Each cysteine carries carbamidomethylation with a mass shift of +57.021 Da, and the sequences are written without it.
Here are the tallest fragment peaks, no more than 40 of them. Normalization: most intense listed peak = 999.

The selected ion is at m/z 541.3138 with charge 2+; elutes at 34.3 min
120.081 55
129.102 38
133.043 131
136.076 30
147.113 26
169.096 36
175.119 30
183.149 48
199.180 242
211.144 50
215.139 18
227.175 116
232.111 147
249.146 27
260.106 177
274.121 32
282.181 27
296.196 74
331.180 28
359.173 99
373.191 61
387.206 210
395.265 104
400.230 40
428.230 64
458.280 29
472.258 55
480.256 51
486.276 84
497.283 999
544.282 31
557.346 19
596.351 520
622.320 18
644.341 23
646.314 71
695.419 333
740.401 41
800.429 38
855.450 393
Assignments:
  400.230 y4
  497.283 y5
  249.146 y5++
  596.351 y6
  695.419 y7
  855.450 y8
  428.230 y8++
  227.175 b2
  387.206 b3
  486.276 b4
  480.256 y5-NH3
  199.180 a2
  458.280 a4
  232.111 int. CV-CO
  260.106 int. CV
  274.121 int. LC
  296.196 int. VVP
  359.173 int. CVV
  373.191 int. LCV
  472.258 int. LCVV
  133.043 immonium C(cam)
Plausible peptides:
1. LLCVVPPRAG 99%
PTMs: only the fixed ones; Explained intensity: 84%; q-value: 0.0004; Neutral mass: 1080.613 Da; Order not shown by the fragments: P7-G10

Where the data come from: Conditions of this sample: run type: standard; material: synthetic tryptic peptide pool. For these measurements the instrument was Orbitrap Fusion ETD and fragmentation was done by HCD. The sample consists of synthetic peptides.